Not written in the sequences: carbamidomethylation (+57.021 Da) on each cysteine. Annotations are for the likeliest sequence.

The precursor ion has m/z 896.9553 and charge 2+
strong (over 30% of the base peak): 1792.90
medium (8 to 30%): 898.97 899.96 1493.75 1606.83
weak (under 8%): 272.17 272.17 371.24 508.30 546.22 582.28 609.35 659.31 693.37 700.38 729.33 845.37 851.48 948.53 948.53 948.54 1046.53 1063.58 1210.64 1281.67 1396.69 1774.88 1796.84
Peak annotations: y2 +PR at 272.17 | y3 +V at 371.24 | y4 +H at 508.30 | y5 +T at 609.35 | y7 +NK at 851.48 | y8 +P at 948.53 | y9 +D at 1063.58 | y10 +F at 1210.64 | y11 +A at 1281.67 | y12 +D at 1396.69 | y13 +P at 1493.75 | y14 +I at 1606.83 | b8 at 845.37 | y9-NH3 at 1046.53 | precursor at 1792.90 | internal PDAFD at 546.22
Possible identities:
1) ADIPDAFDPNKTHVPR (confidence 99%)
Modifications: none; Calculated mass: 1791.8904 Da; Precursor mass error: +3.1 ppm; Explained intensity: 79%; Cleavages seen: 12 of 15; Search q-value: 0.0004; Source protein: Catalase-peroxidase (katG, O31066); Organism: Caulobacter vibrioides; Precursor neutral mass: 1791.896 Da; Termini: one end was not made by the enzyme; Order taken from the database: A1-D2, N10-K11, P15-R16

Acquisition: Taxon: Caulobacter vibrioides NA1000. Recorded for this sample: strain: NA1000; material: whole cells. Enzyme: trypsin. MS used: timsTOF Pro.